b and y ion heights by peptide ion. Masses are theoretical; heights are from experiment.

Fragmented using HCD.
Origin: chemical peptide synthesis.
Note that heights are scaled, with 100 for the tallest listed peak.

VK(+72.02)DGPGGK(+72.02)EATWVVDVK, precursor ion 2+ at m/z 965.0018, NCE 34
147.11/62 y1
246.18/100 y2
300.19/76 b2
361.21/80 y3
415.22/53 b3
460.28/73 y4
472.24/12 b4
542.27/7 b10^2+
559.34/55 y5
626.31/6 b6
683.34/7 b7
729.39/32 y13^2+
735.37/4 b13^2+
745.42/50 y6
757.90/15 y14^2+
846.47/36 y7
883.45/17 b8
917.51/47 y8
1012.49/13 b9
1046.55/59 y9
1184.58/9 b11
1246.67/24 y10
1303.69/27 y11
1360.71/21 y12
1457.76/34 y13
1514.78/30 y14
1629.81/38 y15

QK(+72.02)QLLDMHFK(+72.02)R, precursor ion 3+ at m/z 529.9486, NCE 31
175.12/71 y1
188.12/2 y2^2+
329.18/23 b2
330.18/100 y4^2+
375.24/26 y2
395.71/86 y5^2+
453.22/20 y6^2+
509.76/46 y7^2+
522.30/91 y3
566.30/27 y8^2+
630.33/32 y9^2+
659.36/58 y4
730.39/13 y10^2+
790.40/27 y5
905.43/33 y6
1018.51/12 y7
1131.60/4 y8

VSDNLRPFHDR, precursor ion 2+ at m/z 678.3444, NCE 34
175.12/100 y1
187.11/6 b2
290.15/7 y2
302.13/3 b3
336.17/1 y5^2+
414.22/2 y6^2+
416.18/6 b4
427.20/6 y3
470.76/4 y7^2+
527.78/68 y8^2+
529.26/4 b5
533.78/2 b9^2+
574.27/2 y4
585.29/7 y9^2+
591.29/5 b10^2+
628.81/9 y10^2+
671.33/60 y5
685.36/19 b6
827.43/1 y6
929.48/8 b8
1066.54/6 b9
1181.57/71 b10
1256.61/1 y10

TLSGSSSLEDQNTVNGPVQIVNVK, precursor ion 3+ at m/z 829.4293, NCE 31
147.11/72 y1
215.14/66 b2
230.15/6 y4^2+
246.18/46 y2
302.17/6 b3
360.22/34 y3
400.26/13 y7^2+
459.29/40 y4
533.26/4 b6
572.38/4 y5
620.29/9 b7
634.37/4 y12^2+
700.44/11 y6
733.37/6 b8
799.50/4 y7
896.56/18 y8
953.58/34 y9
977.44/5 b10
1064.55/17 y20^2+
1067.62/100 y10
1105.50/4 b11
1166.69/20 y11
1320.59/4 b13
1753.91/2 y16

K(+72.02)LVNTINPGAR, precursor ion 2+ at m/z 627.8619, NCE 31
175.12/11 y1
246.16/1 y2
303.18/5 y3
314.21/62 b2
400.23/35 y4
413.28/38 b3
428.25/3 b7^2+
471.26/1 y9^2+
514.27/21 y5
527.32/2 b4
627.36/46 y6
728.40/27 y7
741.45/1 b6
842.45/80 y8
941.52/100 y9
1054.60/16 y10

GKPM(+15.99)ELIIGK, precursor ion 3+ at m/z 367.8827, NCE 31
147.11/64 y1
159.11/5 y3^2+
186.12/40 b2
204.13/100 y2
215.61/1 b4^2+
215.65/5 y4^2+
280.13/4 b5^2+
283.18/2 b3
317.22/76 y3
336.67/7 b6^2+
430.21/3 b4
430.30/61 y4
449.76/4 b8^2+
458.76/20 y8^2+
522.81/2 y9^2+
543.39/5 y5
559.25/46 b5
672.34/19 b6
672.43/2 y6
785.42/9 b7
819.46/1 y7